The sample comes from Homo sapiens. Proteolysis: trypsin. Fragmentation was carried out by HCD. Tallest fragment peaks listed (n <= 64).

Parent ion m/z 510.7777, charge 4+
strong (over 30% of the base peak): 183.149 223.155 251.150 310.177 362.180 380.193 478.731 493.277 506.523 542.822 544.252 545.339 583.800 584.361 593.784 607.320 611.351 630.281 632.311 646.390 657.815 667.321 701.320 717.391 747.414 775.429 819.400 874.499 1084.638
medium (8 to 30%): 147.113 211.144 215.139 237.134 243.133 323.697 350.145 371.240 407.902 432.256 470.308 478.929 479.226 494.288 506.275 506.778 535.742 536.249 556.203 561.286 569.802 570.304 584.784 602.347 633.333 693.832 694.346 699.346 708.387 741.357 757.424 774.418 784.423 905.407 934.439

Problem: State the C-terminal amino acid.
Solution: Residue: lysine (K).

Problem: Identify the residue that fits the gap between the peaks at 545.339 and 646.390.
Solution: The gap is 101.051, which matches threonine (T), residue mass 101.048.

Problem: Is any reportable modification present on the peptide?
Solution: Yes, it has deamidation on Q16.

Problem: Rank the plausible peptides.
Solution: HLEINPDHPIVETLRQ(deam)K
Probability correct: 99%

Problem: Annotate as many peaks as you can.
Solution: 147.113: y1, 183.149: int. PI-CO, 211.144: int. PI, 215.139: int. TL, 223.155: a2, 243.133: int. LE, 251.150: b2, 323.697: y5++, 350.145: int. PDH, 362.180: b3-H2O, 371.240: int. TLR, 380.193: b3, 407.902: y10+++, 432.256: y3, 478.731: b8++, 493.277: b4, 506.275: prec-H2O++++, 506.523: prec-NH3++++, 506.778: prec-NH3++++ isotope, 542.822: y9++, 545.339: y4, 583.800: b10++, 602.347: y10-H2O++, 607.320: b5, 611.351: y10++, 633.333: b11++, 646.390: y5, 708.387: y12-H2O++, 717.391: y12++, 757.424: y6-H2O, 774.418: y13++, 775.429: y6, 819.400: b7, 874.499: y7, 1084.638: y9